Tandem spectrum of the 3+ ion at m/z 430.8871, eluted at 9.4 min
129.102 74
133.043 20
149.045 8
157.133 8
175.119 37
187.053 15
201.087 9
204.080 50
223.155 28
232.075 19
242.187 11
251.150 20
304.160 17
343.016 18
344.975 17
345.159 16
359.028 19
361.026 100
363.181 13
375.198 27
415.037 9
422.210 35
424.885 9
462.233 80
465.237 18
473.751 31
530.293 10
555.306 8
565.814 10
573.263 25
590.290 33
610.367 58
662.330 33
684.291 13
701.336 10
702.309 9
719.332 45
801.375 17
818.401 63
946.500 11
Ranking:
  C[+57.0215]AIKVEQSAER (99%)
Molecular formula: C52H91N17O19S | Calculated monoisotopic mass: 1289.6398 Da | Matched intensity: 54% | Measured neutral mass: 1289.639 Da | Residues the ladder does not order: none
Peak assignments:
ion	m/z
y1	175.12
y2	304.16
y3	375.20
y4	462.23
y5	590.29
y6	719.33
y7	818.40
y8	946.50
y8²⁺	473.75
y9²⁺	530.29
y10²⁺	565.81
b2	232.08
b3	345.16
y5-NH3	573.26
y6-NH3	702.31
y7-NH3	801.38
y8-NH3²⁺	465.24
a1	133.04
a2	204.08
prec-H2O³⁺	424.89
internal AE	201.09
internal IK	242.19

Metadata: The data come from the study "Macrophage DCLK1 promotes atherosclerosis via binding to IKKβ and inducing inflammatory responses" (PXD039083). Sample source (organism): Homo sapiens. Sample conditions: strain: HEK293T; material: cell lysate immunoprecipitate; genotype: Flag-DCLK1 overexpression; extract: co-immunoprecipitation. The digest was prepared with trypsin. Spectra were acquired by HCD fragmentation; the instrument was Q Exactive Plus.